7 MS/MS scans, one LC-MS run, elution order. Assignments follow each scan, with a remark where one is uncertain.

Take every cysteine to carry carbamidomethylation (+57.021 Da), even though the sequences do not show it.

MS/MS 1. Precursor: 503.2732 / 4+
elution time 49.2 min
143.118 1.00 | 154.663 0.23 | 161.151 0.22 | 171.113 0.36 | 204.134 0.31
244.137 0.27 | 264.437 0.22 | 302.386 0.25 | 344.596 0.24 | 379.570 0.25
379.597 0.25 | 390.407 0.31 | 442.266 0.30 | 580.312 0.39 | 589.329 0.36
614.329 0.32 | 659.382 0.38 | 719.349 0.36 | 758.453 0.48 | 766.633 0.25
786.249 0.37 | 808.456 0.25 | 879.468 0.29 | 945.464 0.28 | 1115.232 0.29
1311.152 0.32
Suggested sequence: GLETGSREVVSHVIRQDK [possible, 60%]; alternatively something else [possible, 40%]
Marked peaks:
659.382 → y5
758.453 → y6
171.113 → b2
143.118 → a2

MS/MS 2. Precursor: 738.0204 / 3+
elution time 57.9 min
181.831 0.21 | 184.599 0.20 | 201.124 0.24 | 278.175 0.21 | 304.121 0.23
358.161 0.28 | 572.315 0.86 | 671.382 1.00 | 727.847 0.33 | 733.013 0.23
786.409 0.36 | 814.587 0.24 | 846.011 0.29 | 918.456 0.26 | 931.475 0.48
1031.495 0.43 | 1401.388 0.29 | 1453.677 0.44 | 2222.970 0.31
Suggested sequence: KLEDICPSTHNMDVPNVSR [probable, 90%]
Calculated mass: 2211.0412 Da; Error: -0.8 ppm; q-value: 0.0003; Residues the ladder does not order: K1-C6, P7-H10, N11-M12, P15-R19
Marked peaks:
572.315 → y5
671.382 → y6
786.409 → y7
1031.495 → y9
1453.677 → y13
358.161 → LED internal

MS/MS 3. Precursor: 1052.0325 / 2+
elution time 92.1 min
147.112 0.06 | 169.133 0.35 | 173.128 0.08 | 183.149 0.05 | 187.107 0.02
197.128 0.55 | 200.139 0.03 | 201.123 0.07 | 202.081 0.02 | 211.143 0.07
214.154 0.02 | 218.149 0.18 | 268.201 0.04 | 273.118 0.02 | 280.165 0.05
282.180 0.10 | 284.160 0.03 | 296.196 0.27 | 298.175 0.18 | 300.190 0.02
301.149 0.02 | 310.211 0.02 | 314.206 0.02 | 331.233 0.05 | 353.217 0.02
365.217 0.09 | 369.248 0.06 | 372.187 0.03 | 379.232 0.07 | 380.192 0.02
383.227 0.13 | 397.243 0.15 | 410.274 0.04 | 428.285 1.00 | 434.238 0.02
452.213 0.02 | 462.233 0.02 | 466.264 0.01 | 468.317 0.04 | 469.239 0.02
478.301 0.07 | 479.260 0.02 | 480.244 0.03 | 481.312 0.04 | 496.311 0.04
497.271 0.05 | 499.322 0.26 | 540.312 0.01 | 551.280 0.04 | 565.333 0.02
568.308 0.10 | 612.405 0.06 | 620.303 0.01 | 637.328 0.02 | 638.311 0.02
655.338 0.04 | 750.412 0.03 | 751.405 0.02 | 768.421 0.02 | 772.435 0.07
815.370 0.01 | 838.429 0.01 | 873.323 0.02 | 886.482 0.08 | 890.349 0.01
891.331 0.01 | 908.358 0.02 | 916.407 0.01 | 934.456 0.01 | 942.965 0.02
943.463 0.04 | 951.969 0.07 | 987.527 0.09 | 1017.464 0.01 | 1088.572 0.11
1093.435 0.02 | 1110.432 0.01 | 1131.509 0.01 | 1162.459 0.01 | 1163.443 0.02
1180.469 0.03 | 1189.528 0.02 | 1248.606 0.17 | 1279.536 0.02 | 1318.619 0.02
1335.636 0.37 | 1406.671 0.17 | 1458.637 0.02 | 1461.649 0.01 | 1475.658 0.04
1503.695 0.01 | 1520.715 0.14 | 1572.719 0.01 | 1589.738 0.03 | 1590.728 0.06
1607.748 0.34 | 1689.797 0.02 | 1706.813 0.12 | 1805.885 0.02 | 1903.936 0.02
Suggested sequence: SLPVVSNASCTTNCLAPLAK [confident, 99%]
Calculated mass: 2102.0500 Da; Error: +0.2 ppm; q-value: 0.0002; Residues the ladder does not order: S1-L2
Marked peaks:
147.112 → y1
218.149 → y2
331.233 → y3
428.285 → y4
499.322 → y5
612.405 → y6
772.435 → y7
886.482 → y8
987.527 → y9
1088.572 → y10
1248.606 → y11
1335.636 → y12
1406.671 → y13
1520.715 → y14
1607.748 → y15
1706.813 → y16
1805.885 → y17
951.969 → y18 2+
201.123 → b2
298.175 → b3
397.243 → b4
496.311 → b5
768.421 → b8
200.139 → y2-H2O
314.206 → y3-NH3
410.274 → y4-H2O
1318.619 → y12-NH3
1503.695 → y14-NH3
1589.738 → y15-H2O
1590.728 → y15-NH3
1689.797 → y16-NH3
942.965 → y18-H2O 2+
943.463 → y18-NH3 2+
280.165 → b3-H2O
379.232 → b4-H2O
478.301 → b5-H2O
565.333 → b6-H2O
750.412 → b8-H2O
838.429 → b9-NH3
173.128 → a2
369.248 → a4
468.317 → a5
169.133 → PV-CO internal
183.149 → LP-CO internal
187.107 → VS internal
197.128 → PV internal
202.081 → SN internal
211.143 → LP internal
273.118 → SNA internal
282.180 → LAP internal
296.196 → PVV internal
301.149 → VSN internal
310.211 → LPV internal
353.217 → APLA internal
372.187 → VSNA internal
383.227 → PVVS internal
497.271 → PVVSN internal
568.308 → PVVSNA internal

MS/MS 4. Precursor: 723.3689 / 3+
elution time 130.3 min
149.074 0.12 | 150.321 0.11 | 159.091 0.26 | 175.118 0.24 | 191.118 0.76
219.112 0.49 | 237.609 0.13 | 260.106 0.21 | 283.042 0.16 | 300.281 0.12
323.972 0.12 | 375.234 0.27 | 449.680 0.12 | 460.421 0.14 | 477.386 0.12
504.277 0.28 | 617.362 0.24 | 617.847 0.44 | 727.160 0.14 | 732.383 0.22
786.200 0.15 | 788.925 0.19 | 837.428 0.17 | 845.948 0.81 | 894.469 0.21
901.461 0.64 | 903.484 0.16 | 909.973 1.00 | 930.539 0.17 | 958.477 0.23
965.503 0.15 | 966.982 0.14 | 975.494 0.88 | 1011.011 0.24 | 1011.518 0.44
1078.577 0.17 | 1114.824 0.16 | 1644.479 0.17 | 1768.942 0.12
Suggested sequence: FAMQNLNDRLANYLETVR [confident, 99%]
Calculated mass: 2167.0844 Da; Error: +0.2 ppm; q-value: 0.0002; Residues the ladder does not order: N7-D8, N12-Y13, T16-V17
Marked peaks:
175.118 → y1
375.234 → y3
504.277 → y4
617.362 → y5
894.469 → y7
965.503 → y8
1078.577 → y9
617.847 → y10 2+
732.383 → y12 2+
788.925 → y13 2+
845.948 → y14 2+
909.973 → y15 2+
975.494 → y16 2+
1011.011 → y17 2+
219.112 → b2
837.428 → y14-NH3 2+
901.461 → y15-NH3 2+
966.982 → y16-NH3 2+
191.118 → a2
260.106 → MQ internal
1011.518 → y17 2+ 13C

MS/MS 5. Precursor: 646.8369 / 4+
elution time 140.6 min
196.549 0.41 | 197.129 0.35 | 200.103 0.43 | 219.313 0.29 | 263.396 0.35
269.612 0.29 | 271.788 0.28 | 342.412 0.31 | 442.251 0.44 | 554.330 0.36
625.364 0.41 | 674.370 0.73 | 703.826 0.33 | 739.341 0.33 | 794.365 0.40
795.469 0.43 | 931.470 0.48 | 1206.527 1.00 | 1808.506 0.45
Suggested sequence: IGIAAQALGIAQASLDCAADYAHKR [probable, 90%]
Calculated mass: 2583.3228 Da; Error: -1.6 ppm; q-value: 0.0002; Residues the ladder does not order: I1-Q6, L8-G9, I10-Q12, S14-L15, D16-C17, A18-D20, Y21-R25
Marked peaks:
674.370 → y5
931.470 → y8
1206.527 → y10
703.826 → y12 2+
739.341 → y13 2+
554.330 → b6
625.364 → b7
795.469 → b9
794.365 → y14-H2O 2+
200.103 → AQ internal

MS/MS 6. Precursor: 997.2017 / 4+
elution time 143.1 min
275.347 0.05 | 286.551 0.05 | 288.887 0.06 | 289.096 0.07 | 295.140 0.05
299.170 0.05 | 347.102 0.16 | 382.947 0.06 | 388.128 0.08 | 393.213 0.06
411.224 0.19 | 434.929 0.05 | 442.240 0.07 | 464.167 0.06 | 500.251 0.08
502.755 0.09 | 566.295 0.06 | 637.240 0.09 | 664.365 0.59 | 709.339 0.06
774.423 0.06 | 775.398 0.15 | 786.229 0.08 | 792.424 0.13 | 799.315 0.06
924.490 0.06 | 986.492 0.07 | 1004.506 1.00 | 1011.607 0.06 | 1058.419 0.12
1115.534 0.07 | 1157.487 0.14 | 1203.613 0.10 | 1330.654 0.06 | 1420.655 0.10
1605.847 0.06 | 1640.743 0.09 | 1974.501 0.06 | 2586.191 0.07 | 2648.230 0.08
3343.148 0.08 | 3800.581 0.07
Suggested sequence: DACQGDSGGPLVCSGTLQGIVSWGYGCAQPDQPGVYTK [probable, 90%]
Calculated mass: 3984.7717 Da; Error: +1.5 ppm; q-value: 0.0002; Residues the ladder does not order: D1-C3, Q4-L11, C13-W23, G24-Y25, G26-Q29, P30-D31, P33-V35, Y36-K38
Marked peaks:
411.224 → y3
664.365 → y6
792.424 → y7
1004.506 → y9
502.755 → y9 2+
1420.655 → y13
1640.743 → y15
347.102 → b3
1058.419 → b11
1157.487 → b12
393.213 → y3-H2O
775.398 → y7-NH3
986.492 → y9-H2O
1115.534 → y10-NH3
289.096 → CQ internal
299.170 → LQG internal

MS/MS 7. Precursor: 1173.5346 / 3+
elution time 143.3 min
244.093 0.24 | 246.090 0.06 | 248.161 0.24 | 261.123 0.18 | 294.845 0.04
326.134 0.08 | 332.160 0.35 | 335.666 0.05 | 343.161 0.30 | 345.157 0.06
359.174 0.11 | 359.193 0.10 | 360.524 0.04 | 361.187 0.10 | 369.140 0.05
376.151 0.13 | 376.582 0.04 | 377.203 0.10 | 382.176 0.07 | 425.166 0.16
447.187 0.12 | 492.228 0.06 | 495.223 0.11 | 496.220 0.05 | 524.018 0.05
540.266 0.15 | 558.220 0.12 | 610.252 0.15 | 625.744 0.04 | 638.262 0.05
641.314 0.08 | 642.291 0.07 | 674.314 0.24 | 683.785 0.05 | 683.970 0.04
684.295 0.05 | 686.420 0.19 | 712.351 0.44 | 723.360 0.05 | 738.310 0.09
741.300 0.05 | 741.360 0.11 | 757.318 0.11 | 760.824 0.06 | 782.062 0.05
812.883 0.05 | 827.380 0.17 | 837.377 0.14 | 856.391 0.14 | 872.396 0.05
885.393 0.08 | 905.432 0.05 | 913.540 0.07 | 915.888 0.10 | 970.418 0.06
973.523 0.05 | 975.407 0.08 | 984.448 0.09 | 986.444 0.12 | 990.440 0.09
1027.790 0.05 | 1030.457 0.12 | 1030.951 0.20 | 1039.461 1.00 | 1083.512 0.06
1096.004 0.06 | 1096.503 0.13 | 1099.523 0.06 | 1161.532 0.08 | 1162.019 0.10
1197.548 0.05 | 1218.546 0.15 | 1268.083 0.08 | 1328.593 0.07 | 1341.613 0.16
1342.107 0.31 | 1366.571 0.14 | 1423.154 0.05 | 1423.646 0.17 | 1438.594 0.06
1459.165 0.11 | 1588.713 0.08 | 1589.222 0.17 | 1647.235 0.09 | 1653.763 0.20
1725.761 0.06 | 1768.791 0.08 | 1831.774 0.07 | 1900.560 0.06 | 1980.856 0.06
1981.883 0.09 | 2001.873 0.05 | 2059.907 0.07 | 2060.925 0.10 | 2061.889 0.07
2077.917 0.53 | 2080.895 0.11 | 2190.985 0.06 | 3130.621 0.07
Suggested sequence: VQDPYAYFVNMLPPDDCRYALYDATYETK [confident, 99%]
Calculated mass: 3517.5846 Da; Error: -0.8 ppm; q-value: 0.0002; Residues the ladder does not order: V1-D3, P4-A6, P14-D15, C17-L21, T28-K29
Marked peaks:
248.161 → y2
377.203 → y3
540.266 → y4
641.314 → y5
712.351 → y6
827.380 → y7
990.440 → y8
1653.763 → y13
1768.791 → y14
1980.856 → y16
2077.917 → y17
1039.461 → y17 2+
2190.985 → y18
1096.004 → y18 2+
1161.532 → y19 2+
1218.546 → y20 2+
1268.083 → y21 2+
1341.613 → y22 2+
1423.154 → y23 2+
1588.713 → y26 2+
343.161 → b3
674.314 → b6
837.377 → b7
984.448 → b8
1083.512 → b9
1197.548 → b10
1328.593 → b11
359.193 → y3-H2O
2059.907 → y17-H2O
1030.457 → y17-H2O 2+
1030.951 → y17-NH3 2+
326.134 → b3-NH3
244.093 → QD internal
246.090 → NM internal
261.123 → PY internal
332.160 → PYA internal
345.157 → VNM internal
359.174 → NML internal
361.187 → FVN internal
376.151 → DPY internal
382.176 → AYF internal
425.166 → PPDD internal
447.187 → DPYA internal
492.228 → FVNM internal
495.223 → PYAY internal
642.291 → PYAYF internal
741.300 → PPDDCR internal
741.360 → PYAYFV internal
1096.503 → y18 2+ 13C
1342.107 → y22 2+ 13C
1423.646 → y23 2+ 13C
1589.222 → y26 2+ 13C
2060.925 → y17-H2O 13C

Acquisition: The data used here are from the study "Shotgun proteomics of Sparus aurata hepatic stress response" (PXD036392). This one is from Sparus aurata. The sample: material: liver; trial: net handling; time: 45 days. Digestion was done with trypsin. The instrument in this experiment was Q Exactive.